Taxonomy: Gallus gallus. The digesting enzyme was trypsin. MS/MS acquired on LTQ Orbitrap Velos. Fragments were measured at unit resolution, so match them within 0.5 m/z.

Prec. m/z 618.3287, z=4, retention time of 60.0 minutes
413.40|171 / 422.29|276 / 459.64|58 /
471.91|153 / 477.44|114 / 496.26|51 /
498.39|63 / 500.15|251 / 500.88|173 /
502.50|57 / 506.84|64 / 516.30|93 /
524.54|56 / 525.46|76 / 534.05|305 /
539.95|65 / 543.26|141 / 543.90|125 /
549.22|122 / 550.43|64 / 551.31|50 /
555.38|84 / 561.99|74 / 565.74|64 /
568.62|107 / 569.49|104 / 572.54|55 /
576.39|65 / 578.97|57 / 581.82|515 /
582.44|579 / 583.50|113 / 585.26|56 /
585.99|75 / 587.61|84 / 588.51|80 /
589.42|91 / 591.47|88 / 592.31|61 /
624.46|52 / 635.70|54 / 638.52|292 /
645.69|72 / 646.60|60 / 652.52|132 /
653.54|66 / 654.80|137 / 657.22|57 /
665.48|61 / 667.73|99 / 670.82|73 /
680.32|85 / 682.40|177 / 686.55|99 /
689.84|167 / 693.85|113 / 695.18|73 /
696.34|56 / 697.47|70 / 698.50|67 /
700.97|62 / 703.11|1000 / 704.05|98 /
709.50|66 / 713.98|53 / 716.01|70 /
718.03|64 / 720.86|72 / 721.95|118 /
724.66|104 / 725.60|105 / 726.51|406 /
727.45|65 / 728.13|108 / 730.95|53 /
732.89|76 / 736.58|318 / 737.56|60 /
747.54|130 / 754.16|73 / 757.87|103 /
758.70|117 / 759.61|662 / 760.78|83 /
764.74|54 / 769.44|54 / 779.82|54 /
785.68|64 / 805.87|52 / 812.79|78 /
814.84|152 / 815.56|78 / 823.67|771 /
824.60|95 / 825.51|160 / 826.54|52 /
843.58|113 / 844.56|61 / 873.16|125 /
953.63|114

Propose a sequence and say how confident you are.
SNKADPLVQLEIYGVPEDQAKR
Chance of being right: 99%

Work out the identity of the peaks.
y(8)++: 471.91
b(9)++: 477.44
b(5)+: 516.30
b(10)++: 534.05
y(10)++: 581.82
y(15)+++: 582.44
y(11)++: 638.52
b(12)++: 654.80
y(12)++: 703.11
b(7)+: 726.51
b(7)+ iso1: 727.45
b(13)++: 736.58
y(13)++: 759.61
y(14)++: 823.67
b(8)+ or y(7)-H2O+: 825.51
y(7)+: 843.58
y(7)+ iso1: 844.56
y(15)++: 873.16
b(9)+: 953.63

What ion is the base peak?
The signal at m/z 703.11 corresponds to y(12)++, namely the last 12 residues (EIYGVPEDQAKR), charge 2+.

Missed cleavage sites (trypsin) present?
Yes; the enzyme missed 2, after K3 and K21.

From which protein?
1-phosphatidylinositol 4,5-bisphosphate phosphodiesterase zeta-1 (PLCZ1, Q2VRL0), residues 531 to 552.

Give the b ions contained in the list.
b5, b7, b9, b10, b12 and b13.